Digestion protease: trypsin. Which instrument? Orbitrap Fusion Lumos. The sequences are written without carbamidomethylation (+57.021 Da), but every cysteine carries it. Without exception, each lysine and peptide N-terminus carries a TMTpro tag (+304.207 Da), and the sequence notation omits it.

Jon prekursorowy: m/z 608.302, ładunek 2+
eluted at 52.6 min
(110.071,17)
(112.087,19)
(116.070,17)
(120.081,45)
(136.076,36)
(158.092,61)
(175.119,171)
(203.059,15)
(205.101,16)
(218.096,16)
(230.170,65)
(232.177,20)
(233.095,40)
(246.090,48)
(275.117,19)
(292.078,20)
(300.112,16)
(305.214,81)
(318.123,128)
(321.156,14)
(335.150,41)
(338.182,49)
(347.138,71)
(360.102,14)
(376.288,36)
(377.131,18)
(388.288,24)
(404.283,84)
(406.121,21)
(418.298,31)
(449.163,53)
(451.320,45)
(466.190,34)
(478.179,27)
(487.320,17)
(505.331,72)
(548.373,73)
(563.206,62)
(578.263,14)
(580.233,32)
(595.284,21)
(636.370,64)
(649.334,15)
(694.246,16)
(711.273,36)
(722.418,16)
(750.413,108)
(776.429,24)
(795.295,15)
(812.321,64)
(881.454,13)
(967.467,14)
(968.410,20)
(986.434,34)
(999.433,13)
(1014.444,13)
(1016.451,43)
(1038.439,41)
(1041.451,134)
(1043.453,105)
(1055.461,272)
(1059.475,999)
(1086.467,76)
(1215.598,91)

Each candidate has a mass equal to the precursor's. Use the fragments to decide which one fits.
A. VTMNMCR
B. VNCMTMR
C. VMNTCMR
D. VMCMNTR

Candidate A.

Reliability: near certain
Fragment annotation:
- 175.119: y1
- 335.150: y2
- 466.190: y3
- 580.233: y4
- 711.273: y5
- 812.321: y6
- 404.283: b1
- 505.331: b2
- 636.370: b3
- 750.413: b4
- 881.454: b5
- 158.092: y1-NH3
- 318.123: y2-NH3
- 449.163: y3-NH3
- 563.206: y4-NH3
- 694.246: y5-NH3
- 795.295: y6-NH3
- 487.320: b2-H2O
- 376.288: a1
- 722.418: a4
- 1215.598: p
- 347.138: int. TMN
- 377.131: int. MNM
- 406.121: int. NMC
- 478.179: int. TMNM
- 112.087: R-NH3 immonium
- 305.214: whole tag